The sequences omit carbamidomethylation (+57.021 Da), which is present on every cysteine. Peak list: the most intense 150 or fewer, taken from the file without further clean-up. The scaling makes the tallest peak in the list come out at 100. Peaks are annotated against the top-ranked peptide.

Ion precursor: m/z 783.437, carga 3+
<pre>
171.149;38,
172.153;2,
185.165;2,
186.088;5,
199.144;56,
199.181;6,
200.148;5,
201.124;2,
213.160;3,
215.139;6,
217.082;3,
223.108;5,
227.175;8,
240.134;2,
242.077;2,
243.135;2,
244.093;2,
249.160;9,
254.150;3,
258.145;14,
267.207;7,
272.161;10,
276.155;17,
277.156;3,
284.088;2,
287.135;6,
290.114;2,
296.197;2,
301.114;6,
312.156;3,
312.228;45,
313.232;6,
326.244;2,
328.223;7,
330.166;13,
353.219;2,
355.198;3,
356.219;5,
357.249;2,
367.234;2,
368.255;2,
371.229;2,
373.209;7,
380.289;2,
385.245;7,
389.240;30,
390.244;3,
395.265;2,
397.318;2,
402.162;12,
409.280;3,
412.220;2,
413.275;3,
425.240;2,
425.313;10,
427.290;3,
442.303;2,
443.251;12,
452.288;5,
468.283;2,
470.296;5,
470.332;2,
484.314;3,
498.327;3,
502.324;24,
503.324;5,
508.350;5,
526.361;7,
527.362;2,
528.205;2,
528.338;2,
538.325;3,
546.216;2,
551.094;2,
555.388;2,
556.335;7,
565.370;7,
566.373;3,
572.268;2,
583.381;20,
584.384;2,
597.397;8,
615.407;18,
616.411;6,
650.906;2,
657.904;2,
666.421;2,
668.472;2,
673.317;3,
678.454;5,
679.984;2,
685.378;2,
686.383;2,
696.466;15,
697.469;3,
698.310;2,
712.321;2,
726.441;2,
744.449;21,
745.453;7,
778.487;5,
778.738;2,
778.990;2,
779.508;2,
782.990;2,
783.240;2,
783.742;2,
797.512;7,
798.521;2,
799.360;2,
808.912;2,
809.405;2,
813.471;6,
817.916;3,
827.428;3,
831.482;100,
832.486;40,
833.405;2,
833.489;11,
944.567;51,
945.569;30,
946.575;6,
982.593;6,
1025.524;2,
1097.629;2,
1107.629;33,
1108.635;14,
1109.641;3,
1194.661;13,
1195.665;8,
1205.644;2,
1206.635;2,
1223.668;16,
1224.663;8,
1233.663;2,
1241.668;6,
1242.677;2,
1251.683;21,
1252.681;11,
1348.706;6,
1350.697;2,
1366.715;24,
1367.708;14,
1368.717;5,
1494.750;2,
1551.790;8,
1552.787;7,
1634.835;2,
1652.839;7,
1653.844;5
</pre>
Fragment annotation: [(276.155, "y2"), (389.240, "y3"), (502.324, "y4"), (615.407, "y5"), (744.449, "y6"), (831.482, "y7"), (944.567, "y8"), (1107.629, "y9"), (1194.661, "y10"), (1251.683, "y11"), (1366.715, "y12"), (1551.790, "y14"), (1652.839, "y15"), (199.144, "b2"), (312.228, "b3"), (425.313, "b4"), (526.361, "b5"), (583.381, "b6"), (696.466, "b7"), (797.512, "b8"), (982.593, "b10"), (1097.629, "b11"), (1241.668, "b13"), (258.145, "y2-H2O"), (371.229, "y3-H2O"), (484.314, "y4-H2O"), (597.397, "y5-H2O"), (726.441, "y6-H2O"), (813.471, "y7-H2O"), (1233.663, "y11-H2O"), (1348.706, "y12-H2O"), (1634.835, "y15-H2O"), (817.916, "y15-H2O²⁺"), (508.350, "b5-H2O"), (565.370, "b6-H2O"), (678.454, "b7-H2O"), (779.508, "b8-H2O"), (1223.668, "b13-H2O"), (171.149, "a2"), (397.318, "a4"), (555.388, "a6"), (668.472, "a7"), (185.165, "internal-VL-CO"), (186.088, "internal-GQ"), (199.181, "internal-LL-CO"), (201.124, "internal-LS"), (213.160, "internal-VL"), (215.139, "internal-LT"), (217.082, "internal-SE"), (227.175, "internal-LL"), (243.135, "internal-EL"), (244.093, "internal-QD"), (249.160, "internal-YL-CO"), (254.150, "internal-LTG-H2O"), (272.161, "internal-LTG"), (277.156, "internal-YL"), (287.135, "internal-TGQ"), (301.114, "internal-GQD"), (312.156, "internal-LSE-H2O"), (326.244, "internal-VLL"), (328.223, "internal-LLT"), (330.166, "internal-LSE"), (356.219, "internal-ELL"), (373.209, "internal-TGIT"), (385.245, "internal-LLTG"), (402.162, "internal-TGQD"), (427.290, "internal-VLLT"), (443.251, "internal-LSEL"), (172.153, "a2 13C"), (200.148, "b2 13C"), (313.232, "b3 13C"), (390.244, "y3 13C"), (503.324, "y4 13C"), (527.362, "b5 13C"), (566.373, "b6-H2O 13C"), (584.384, "b6 13C"), (616.411, "y5 13C"), (697.469, "b7 13C"), (745.453, "y6 13C"), (798.521, "b8 13C"), (832.486, "y7 13C"), (833.489, "y7 13C2"), (945.569, "y8 13C"), (946.575, "y8 13C2"), (1108.635, "y9 13C"), (1109.641, "y9 13C2"), (1195.665, "y10 13C"), (1224.663, "b13-H2O 13C"), (1242.677, "b13 13C"), (1252.681, "y11 13C"), (1367.708, "y12 13C"), (1368.717, "y12 13C2"), (1552.787, "y14 13C"), (1653.844, "y15 13C")]
Ranking:
1. VVLLTGITGQDGSYLSELLLEK | near certain
Elemental formula: C106H178N24O35; Bond coverage: 18 of 21; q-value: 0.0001; From protein: GDP-mannose 4,6-dehydratase (rfbD, P72586); Location: 6-27; Protein's organism: Synechocystis sp.; Neutral mass: 2347.289 Da; Residues whose order the peaks leave open: G9-Q10, E21-K22

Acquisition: Species sampled: Synechocystis sp. PCC 6803 substr. GT-I. The sample: strain: PCC 6803 substrain GT-I; material: cells; medium: BG-11; setting: turbidostat photobioreactor, artificial day-night light regime, 7% CO2. Digested with trypsin. Mass spectrometer: Q Exactive HF. Fragmentation method: HCD.